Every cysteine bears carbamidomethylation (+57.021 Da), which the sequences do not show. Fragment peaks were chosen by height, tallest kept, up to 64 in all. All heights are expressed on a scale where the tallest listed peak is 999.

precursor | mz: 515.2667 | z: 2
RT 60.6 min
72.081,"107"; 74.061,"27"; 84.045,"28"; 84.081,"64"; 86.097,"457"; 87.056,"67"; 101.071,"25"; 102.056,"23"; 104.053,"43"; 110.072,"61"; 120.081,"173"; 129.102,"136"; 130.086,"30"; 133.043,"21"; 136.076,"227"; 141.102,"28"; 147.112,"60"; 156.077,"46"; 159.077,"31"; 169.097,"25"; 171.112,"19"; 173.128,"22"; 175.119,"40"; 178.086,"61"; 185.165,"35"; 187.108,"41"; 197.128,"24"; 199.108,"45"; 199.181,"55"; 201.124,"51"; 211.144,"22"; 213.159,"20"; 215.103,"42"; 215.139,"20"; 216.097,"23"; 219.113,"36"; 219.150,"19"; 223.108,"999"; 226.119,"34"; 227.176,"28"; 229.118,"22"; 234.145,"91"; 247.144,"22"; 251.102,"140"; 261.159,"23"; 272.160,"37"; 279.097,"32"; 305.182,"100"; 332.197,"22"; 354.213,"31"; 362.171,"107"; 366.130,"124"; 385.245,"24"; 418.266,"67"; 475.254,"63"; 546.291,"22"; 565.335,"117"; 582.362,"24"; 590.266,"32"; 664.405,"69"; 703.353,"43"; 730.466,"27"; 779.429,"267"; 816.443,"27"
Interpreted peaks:
72.081 → imm V
84.081 → imm K-NH3
86.097 → imm L/I
120.081 → imm F
129.102 → y1-H2O
130.086 → y1-NH3
136.076 → imm Y
147.112 → y1
159.077 → int AS
187.108 → int DV-CO
201.124 → y4-NH3 2+
215.103 → int DV
219.150 → int VF-CO
223.108 → a2
234.145 → y2
247.144 → int VF
251.102 → b2
261.159 → int FL
272.160 → int LAS
279.097 → int YD
305.182 → y3
332.197 → int FLA
362.171 → int DVF
366.130 → b3
418.266 → y4
475.254 → int DVFL
565.335 → y5
664.405 → y6
779.429 → y7
Possible peptides: {"SYDVFLASK": "99%"}
PTMs: none
Monoisotopic mass: 1028.5179 Da
Precursor error: +1.0 ppm
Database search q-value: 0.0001
Protein match: Ribosomal protein L10a (GL50803_001345, A0A644FB74)
Residues: 106-114
Protein's organism: Giardia intestinalis
Precursor neutral mass: 1028.519 Da
Order taken from the database: S1-Y2

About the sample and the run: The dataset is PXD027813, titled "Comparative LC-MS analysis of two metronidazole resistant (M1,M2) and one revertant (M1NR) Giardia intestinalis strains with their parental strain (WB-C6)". Sample from Giardia lamblia ATCC 50803. Recorded for this sample: material: trophozoite cells; medium: TYI-S-33; strain: WB-C6; genotype: parental, metronidazole sensitive. Proteins were cut into peptides with trypsin. Instrument: Q Exactive Plus; fragmentation: HCD.